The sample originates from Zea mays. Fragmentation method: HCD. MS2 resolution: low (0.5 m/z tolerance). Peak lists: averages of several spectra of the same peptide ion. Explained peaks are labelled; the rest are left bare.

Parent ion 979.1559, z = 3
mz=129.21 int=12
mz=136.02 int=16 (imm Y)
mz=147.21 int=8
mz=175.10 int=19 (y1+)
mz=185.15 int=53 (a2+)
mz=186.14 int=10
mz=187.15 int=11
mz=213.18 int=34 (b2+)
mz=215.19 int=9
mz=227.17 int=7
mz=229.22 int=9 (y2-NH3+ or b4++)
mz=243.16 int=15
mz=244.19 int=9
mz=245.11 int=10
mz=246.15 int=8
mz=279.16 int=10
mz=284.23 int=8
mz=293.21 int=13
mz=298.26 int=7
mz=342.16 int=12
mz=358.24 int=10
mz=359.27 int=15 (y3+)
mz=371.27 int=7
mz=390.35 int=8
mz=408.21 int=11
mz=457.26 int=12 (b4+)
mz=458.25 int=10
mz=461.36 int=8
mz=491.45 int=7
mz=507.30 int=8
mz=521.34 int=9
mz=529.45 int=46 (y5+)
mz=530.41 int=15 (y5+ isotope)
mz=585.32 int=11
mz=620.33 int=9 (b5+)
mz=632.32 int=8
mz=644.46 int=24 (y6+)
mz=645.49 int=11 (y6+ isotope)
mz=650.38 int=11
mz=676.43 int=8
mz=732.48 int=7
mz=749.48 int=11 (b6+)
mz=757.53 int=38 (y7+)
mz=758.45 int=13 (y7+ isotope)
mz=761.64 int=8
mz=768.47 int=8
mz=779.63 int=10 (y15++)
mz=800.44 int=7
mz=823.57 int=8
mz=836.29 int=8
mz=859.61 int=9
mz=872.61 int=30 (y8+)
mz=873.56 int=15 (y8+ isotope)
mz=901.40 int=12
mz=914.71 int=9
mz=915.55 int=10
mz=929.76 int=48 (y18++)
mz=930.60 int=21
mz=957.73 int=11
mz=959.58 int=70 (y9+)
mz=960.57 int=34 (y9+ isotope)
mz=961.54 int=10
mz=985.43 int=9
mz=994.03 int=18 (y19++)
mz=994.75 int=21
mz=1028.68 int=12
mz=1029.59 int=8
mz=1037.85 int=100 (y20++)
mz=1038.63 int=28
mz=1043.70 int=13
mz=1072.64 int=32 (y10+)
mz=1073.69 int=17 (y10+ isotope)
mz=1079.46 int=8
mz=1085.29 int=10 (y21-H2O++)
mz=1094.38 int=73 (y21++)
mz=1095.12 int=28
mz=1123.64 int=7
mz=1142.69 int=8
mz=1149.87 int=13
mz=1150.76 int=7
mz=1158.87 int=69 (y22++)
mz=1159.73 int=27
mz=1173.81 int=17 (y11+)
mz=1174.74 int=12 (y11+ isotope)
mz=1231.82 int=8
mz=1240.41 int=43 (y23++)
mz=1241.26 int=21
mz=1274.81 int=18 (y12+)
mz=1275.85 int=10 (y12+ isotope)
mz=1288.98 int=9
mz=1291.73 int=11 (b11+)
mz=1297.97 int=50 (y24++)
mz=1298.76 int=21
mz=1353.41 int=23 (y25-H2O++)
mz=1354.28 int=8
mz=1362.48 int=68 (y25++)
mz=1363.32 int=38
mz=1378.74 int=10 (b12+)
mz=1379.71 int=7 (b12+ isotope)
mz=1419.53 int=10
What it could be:
- VLEDYELSEGRSPGETTLSDIDAVLAR | almost certain, 99%
Mods: none | Chemical formula: C125H203N33O48 | Calculated monoisotopic mass: 2934.4458 Da | Intensity explained: 62% | Order not fixed by the main ion series: V1-L2, G10-R11, P13-E15, A23-V24, L25-A26